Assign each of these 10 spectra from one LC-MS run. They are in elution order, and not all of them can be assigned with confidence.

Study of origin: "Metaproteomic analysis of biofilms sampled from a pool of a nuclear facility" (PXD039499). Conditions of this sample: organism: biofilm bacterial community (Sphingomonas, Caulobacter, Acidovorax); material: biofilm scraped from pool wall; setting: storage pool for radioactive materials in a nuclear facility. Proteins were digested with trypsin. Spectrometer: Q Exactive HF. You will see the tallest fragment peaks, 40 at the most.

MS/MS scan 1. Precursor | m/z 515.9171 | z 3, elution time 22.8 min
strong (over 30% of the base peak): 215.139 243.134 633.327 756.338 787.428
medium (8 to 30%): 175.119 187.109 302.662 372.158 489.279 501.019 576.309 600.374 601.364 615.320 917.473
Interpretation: none found

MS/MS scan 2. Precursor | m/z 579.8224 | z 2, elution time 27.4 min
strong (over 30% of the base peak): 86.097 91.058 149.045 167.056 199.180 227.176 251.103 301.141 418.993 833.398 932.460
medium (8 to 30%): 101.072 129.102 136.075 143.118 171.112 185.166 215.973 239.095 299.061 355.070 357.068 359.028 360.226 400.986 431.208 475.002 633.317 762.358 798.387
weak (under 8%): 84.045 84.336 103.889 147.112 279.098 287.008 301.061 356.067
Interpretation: ILVAEGTDNVK, probability 0.45 / IIVAEGTDNVK, probability 0.45
Marked peaks (top candidate): 84.045 immonium E-H2O, 86.097 immonium L/I, 129.102 y1-H2O, 143.118 internal VA-CO, 147.112 y1, 171.112 internal VA, 199.180 a2, 227.176 b2, 360.226 y3, 633.317 y6, 762.358 y7, 833.398 y8, 932.460 y9

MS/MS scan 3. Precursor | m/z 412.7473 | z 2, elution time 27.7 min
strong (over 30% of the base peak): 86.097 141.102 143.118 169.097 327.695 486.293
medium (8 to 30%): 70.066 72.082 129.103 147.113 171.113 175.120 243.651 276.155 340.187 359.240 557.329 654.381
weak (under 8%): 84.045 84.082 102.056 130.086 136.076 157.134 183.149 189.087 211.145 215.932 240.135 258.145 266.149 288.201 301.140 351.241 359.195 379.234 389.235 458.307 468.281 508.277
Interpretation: GLPAPIEK, probability 0.95
Mods: none
Mass error: -0.4 ppm
Marked peaks: 70.066 immonium P, 84.045 immonium E-H2O, 84.082 immonium K-NH3, 86.097 immonium L/I, 102.056 immonium E, 129.103 y1-H2O, 130.086 y1-NH3, 141.102 internal PA-CO, 143.118 a2, 147.113 y1, 169.097 internal PA, 171.113 b2, 183.149 internal LP-CO, 211.145 internal LP, 243.651 y4++, 258.145 y2-H2O, 266.149 internal PAP, 276.155 y2, 327.695 y6++, 340.187 internal PIE, 379.234 internal LPAP, 389.235 y3, 468.281 y4-H2O, 486.293 y4, 508.277 internal PAPIE, 557.329 y5, 654.381 y6

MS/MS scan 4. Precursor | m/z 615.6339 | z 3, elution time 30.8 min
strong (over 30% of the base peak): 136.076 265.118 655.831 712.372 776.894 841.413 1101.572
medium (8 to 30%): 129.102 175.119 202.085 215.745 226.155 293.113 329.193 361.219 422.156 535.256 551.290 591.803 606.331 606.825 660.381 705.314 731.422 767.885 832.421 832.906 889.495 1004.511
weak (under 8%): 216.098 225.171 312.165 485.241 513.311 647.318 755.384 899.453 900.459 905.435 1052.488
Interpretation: YEELQVSAGRHGDDLR, probability 0.90
Mods: none
Mass error: -0.8 ppm
Marked peaks: 136.076 immonium Y, 175.119 y1, 216.098 internal SAG, 265.118 a2, 293.113 b2, 422.156 b3, 591.803 y11++, 647.318 y12-NH3++, 655.831 y12++, 712.372 y13++, 767.885 y14-H2O++, 776.894 y14++, 832.906 y15-NH3++, 841.413 y15++

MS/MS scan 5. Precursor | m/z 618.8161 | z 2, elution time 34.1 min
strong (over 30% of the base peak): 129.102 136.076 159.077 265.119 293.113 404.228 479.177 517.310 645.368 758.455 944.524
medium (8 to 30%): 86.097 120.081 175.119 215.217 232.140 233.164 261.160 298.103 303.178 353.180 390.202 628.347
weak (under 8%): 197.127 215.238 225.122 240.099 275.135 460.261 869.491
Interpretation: unidentified

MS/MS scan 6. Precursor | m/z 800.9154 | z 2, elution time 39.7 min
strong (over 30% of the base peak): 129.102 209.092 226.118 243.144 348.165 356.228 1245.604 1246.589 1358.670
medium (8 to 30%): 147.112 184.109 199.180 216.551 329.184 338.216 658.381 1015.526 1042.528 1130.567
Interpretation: no peptide assigned

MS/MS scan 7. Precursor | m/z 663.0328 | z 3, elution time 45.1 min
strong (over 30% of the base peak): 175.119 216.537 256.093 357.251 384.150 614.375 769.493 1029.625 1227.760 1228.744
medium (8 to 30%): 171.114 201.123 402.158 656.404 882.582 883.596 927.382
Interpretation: GADGTVTGTPTFILNGKPLK, probability 0.90
Mods: none
Mass error: -1.0 ppm
Marked peaks: 201.123 internal TV, 357.251 y3, 384.150 b5-H2O, 402.158 b5, 614.375 y11++, 656.404 y6, 769.493 y7, 882.582 y8, 1029.625 y9, 1227.760 y11

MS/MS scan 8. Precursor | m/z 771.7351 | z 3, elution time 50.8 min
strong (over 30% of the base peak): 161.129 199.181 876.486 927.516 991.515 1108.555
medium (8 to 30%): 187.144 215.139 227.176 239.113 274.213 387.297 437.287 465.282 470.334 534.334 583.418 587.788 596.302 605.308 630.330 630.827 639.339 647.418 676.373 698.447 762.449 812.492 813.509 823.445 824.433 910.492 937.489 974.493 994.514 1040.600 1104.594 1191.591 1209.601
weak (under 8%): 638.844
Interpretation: unassigned

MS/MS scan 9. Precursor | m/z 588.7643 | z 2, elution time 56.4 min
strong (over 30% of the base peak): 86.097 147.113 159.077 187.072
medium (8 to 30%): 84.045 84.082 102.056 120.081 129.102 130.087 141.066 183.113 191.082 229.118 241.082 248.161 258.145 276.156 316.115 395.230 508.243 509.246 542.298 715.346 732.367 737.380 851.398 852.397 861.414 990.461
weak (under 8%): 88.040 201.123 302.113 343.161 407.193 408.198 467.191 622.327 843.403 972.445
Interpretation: no peptide assigned

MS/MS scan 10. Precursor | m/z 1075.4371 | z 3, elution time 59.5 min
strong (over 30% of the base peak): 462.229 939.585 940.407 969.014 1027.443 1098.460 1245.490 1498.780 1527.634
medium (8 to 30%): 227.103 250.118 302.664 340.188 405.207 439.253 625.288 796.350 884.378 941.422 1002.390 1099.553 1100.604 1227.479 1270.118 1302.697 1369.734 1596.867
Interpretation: none found